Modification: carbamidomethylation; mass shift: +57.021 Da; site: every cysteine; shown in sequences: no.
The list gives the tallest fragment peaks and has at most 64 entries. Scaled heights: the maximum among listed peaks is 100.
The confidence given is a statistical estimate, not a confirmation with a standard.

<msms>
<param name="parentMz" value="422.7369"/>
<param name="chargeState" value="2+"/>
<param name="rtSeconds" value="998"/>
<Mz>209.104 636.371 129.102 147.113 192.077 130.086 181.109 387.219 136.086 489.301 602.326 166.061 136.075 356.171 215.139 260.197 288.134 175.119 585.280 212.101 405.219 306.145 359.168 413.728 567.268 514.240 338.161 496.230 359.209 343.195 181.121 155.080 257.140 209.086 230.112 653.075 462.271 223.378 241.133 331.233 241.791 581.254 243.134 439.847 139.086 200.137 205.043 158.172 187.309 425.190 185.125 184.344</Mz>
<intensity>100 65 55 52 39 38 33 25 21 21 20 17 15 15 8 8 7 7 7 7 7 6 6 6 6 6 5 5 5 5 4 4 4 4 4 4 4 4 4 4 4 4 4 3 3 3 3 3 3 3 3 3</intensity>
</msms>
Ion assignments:
| m/z | ion |
|---|---|
| 147.113 | y1 |
| 260.197 | y2 |
| 331.233 | y3 |
| 489.301 | y5 |
| 636.371 | y6 |
| 387.219 | y7++ |
| 209.104 | b2 |
| 356.171 | b3 |
| 514.240 | b5 |
| 585.280 | b6 |
| 129.102 | y1-H2O |
| 130.086 | y1-NH3 |
| 338.161 | b3-H2O |
| 496.230 | b5-H2O |
| 567.268 | b6-H2O |
| 181.109 | a2 |
| 413.728 | p-H2O++ |
| 212.101 | internal GTA-H2O |
| 230.112 | internal GTA |
| 288.134 | internal FGT-H2O |
| 306.145 | internal FGT |
| 343.195 | internal GTAL |
Ranking:
- AHFGTALK, high
PTMs: none | Formula: C39H61N11O10 | Error: -1.2 ppm | Intensity explained: 69% | Source protein: Small ribosomal subunit protein uS12 (rps23, Q55A19) | Precursor neutral mass: 843.459 Da

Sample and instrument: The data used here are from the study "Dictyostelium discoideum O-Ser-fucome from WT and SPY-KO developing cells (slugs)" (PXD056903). Sample from Dictyostelium discoideum. The sample: strain: AX3; genotype: wild type; treatment: immunoprecipitation with anti-O-Ser-fucose antibody; extract: anti-FOS immunoprecipitate. The protease here was trypsin. Instrument used: Q Exactive Plus. Fragmentation used: HCD.